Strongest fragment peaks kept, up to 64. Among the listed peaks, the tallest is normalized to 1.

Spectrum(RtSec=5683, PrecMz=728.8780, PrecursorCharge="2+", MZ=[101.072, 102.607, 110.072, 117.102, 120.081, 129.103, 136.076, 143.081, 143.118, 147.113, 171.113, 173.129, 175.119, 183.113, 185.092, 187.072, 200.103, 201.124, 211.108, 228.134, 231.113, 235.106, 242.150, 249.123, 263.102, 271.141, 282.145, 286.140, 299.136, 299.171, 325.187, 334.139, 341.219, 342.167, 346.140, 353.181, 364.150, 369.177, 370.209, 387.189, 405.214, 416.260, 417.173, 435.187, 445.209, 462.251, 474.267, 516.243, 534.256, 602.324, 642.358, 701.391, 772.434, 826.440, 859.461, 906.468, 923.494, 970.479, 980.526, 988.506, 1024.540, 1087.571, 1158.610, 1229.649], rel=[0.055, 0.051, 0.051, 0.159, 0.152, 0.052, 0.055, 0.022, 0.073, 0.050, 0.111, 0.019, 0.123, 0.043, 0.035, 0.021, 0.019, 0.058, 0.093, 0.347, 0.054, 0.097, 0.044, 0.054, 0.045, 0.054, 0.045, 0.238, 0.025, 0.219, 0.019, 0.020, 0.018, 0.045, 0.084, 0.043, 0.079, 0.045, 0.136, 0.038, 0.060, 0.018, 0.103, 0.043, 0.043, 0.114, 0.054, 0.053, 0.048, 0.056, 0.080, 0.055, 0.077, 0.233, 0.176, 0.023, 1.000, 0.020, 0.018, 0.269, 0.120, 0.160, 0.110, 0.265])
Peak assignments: y1 +R = 175.119, y3 +QI = 416.260, y5 +PE = 642.358, y7 +PS = 826.440, y8 +P = 923.494, y8++ = 462.251, y9 +T = 1024.540, b2 +VA = 171.113, b3 +D = 286.140, b5 +FT = 534.256, y7-NH3++ = 405.214, y8-NH3 = 906.468, b5-H2O = 516.243, a2 = 143.118, int. PPS = 282.145, int. ADF = 334.139, int. DFT-H2O = 346.140, int. DFT = 364.150, int. ADFT = 435.187, Imm-Q = 101.072, Imm-F = 120.081
Likeliest peptide: VADFTPPSPEQIR
How sure: 99%
Modified residues: none; Calculated monoisotopic mass: 1455.7358 Da; Error: +3.9 ppm; From protein: Dual specificity protein phosphatase 23 (DUSP23, H1A1H8); Protein positions: 64-76; Organism: Taeniopygia guttata; Termini: one end was not made by the enzyme; Order not fixed by the main ion series: V1-A2, P7-S8, P9-E10, Q11-I12

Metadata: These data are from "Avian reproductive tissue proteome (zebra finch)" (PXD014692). The biological source of the sample is Taeniopygia guttata. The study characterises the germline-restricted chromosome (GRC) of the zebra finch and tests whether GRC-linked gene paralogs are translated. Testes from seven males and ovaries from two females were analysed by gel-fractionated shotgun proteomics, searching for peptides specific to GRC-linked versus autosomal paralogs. Enzyme used for proteolysis: trypsin. Fragmentation was carried out by HCD, with Q Exactive as the instrument.